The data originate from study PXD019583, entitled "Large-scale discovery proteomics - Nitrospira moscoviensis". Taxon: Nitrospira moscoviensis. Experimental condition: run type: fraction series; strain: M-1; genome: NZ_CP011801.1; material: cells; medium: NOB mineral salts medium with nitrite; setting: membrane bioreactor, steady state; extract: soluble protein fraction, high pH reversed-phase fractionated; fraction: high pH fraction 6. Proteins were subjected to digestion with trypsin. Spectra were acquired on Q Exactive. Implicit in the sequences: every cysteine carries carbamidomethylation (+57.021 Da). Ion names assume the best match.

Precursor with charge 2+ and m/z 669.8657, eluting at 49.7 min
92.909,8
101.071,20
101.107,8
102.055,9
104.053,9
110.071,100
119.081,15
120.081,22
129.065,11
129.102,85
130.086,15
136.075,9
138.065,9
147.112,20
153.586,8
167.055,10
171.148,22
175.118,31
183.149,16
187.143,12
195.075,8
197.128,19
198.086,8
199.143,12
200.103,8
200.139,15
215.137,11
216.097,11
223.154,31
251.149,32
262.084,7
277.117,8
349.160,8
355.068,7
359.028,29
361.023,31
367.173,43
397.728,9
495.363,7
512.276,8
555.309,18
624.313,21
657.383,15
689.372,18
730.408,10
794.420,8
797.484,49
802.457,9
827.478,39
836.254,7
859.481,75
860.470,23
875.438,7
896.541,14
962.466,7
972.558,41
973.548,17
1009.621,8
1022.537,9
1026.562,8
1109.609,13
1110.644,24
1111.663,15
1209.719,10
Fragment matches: y(1) at 175.118, y(6) at 689.372, y(7) at 802.457, y(8) at 859.481, y(9) at 972.558, y(10) at 1109.609, y(10)^2 at 555.309, b(3) at 367.173, b(3)-H2O at 349.160, Imm-Q at 101.071, Imm-M at 104.053, Imm-H at 110.071
Rank 1: TQHLGLGLVNMR (prob. 99%)
Formula: C57H99N19O16S | Calculated mass: 1337.7238 Da | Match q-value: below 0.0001 | From protein: Oxygen sensor histidine kinase NreB (NITMOv2_4037, A0A0K2GHM4) | Residues: 451-462 | Precursor neutral mass: 1337.717 Da